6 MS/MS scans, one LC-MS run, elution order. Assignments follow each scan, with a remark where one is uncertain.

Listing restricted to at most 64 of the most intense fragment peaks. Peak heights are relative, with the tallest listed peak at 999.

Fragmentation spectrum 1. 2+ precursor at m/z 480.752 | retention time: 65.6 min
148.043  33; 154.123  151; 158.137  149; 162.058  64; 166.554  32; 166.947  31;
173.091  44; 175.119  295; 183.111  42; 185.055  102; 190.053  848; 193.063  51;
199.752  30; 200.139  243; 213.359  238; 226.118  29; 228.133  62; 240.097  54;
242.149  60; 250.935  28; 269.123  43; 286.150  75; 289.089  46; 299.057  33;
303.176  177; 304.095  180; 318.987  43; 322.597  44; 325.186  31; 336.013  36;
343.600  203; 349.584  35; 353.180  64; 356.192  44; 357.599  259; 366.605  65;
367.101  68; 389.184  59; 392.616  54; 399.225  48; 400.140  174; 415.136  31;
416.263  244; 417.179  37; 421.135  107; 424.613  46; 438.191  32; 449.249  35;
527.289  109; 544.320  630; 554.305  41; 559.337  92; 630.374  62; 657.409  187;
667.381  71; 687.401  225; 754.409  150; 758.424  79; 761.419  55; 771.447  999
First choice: [+42.0106]-M[+15.9949]NIQLQR
Conf.: 90%
Theoretical neutral mass: 959.4859 Da
Protein: Protein kinase domain-containing protein (CHLRE_04g213904v5, A0A2K3DTW3)
Measured neutral mass: 959.489 Da
Assigned peaks: y1 175.119, y2 303.176, y3 416.263, y4 544.320, y5 657.409, y6 771.447, b1 190.053, b2 304.095, b3 417.179, y2-NH3 286.150, y4-NH3 527.289, b2-CH4SO 240.097, b3-CH4SO 353.180, a1 162.058, a3 389.184, int(NI-CO) 200.139, int(NI) 228.133, int(IQ) 242.149, int(NIQ) 356.192

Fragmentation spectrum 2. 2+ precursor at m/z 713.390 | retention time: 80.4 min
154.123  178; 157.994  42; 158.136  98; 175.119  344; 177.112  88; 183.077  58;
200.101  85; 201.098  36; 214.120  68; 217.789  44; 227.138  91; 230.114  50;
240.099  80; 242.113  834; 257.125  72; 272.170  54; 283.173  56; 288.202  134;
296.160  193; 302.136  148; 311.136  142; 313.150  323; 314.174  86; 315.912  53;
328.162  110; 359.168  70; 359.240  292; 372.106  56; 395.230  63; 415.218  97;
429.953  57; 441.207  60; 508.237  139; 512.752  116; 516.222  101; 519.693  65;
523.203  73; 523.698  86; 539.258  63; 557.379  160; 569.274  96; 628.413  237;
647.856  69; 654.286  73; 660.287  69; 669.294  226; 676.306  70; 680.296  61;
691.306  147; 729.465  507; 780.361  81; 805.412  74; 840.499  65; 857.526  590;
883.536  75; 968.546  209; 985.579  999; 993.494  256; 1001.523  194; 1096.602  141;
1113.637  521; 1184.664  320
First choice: SPGAAGVLARHHPR
Conf.: 25%
Measured neutral mass: 1424.765 Da
Assigned peaks: y1 175.119, y2 272.170, y8 985.579, y10 1113.637, y11 1184.664, b3 242.113, b4 313.150, b6 441.207, y8-NH3 968.546, y10-NH3 1096.602, a3 214.120, int(GAA) 200.101, int(GAAG) 257.125

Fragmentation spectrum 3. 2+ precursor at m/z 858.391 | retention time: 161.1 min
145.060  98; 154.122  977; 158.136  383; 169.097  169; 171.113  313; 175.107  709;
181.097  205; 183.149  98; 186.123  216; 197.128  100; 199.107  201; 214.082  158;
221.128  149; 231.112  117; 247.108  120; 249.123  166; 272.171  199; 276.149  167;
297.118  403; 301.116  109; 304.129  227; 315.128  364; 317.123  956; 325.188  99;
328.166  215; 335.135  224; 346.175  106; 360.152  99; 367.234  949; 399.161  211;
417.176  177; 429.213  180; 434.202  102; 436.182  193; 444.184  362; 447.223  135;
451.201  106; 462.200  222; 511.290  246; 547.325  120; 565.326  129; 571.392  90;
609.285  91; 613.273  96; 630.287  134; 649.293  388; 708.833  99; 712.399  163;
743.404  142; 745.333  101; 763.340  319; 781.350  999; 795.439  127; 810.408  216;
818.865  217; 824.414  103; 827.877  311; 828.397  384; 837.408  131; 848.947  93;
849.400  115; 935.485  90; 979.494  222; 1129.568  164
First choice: unknown
Measured neutral mass: 1714.767 Da

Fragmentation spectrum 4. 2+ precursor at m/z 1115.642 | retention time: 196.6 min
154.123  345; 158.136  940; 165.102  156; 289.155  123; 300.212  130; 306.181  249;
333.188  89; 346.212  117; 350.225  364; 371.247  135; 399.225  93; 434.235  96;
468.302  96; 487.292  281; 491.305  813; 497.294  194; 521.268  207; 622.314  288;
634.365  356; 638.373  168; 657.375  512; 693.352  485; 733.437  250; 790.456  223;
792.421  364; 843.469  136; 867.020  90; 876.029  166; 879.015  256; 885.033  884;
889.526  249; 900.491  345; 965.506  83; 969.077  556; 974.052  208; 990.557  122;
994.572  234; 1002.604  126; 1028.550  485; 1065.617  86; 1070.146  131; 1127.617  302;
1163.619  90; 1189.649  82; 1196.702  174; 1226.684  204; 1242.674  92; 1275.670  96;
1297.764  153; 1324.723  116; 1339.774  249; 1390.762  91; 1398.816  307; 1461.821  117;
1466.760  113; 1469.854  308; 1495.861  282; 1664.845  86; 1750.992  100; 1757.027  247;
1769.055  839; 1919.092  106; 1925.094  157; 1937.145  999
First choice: no reliable match
Measured neutral mass: 2229.269 Da

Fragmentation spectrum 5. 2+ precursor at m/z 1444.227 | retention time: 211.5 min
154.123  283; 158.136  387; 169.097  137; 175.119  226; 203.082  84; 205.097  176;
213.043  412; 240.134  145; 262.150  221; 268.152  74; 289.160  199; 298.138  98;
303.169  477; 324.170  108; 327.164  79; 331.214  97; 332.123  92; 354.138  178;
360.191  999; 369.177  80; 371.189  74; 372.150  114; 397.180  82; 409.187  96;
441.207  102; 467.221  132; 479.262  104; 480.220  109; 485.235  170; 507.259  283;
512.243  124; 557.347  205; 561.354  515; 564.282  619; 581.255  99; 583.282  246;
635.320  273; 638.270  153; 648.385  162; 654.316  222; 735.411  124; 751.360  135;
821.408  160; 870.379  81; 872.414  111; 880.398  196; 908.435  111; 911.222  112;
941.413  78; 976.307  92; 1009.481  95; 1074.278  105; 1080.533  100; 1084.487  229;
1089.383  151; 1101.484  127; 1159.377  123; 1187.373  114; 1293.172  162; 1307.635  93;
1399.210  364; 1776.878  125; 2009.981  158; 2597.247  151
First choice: [+42.0106]-SGPASADELAAVLEQVVQATSPTVDAYR
Conf.: 90%
Theoretical neutral mass: 2886.4247 Da
Protein: Polymerase beta nucleotidyltransferase (MUT68, A0FEN2)
Measured neutral mass: 2886.439 Da
Assigned peaks: y1 175.119, y7 821.408, y8 908.435, y9 1009.481, y10 1080.533, y12 1307.635, y16 1776.878, b9 870.379, b10 941.413

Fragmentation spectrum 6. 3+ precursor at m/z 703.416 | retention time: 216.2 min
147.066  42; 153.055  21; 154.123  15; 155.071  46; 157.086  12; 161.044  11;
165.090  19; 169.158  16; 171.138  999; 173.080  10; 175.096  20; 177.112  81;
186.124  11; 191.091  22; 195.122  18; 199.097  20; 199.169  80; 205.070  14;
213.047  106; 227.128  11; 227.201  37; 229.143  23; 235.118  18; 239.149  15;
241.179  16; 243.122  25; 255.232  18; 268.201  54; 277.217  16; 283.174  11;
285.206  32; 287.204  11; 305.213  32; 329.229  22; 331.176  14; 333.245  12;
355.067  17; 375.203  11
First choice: no reliable match
Measured neutral mass: 2107.226 Da

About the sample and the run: The biological source of the sample is Chlamydomonas reinhardtii. Proteolytic enzyme: trypsin. Data were collected on Q Exactive HF.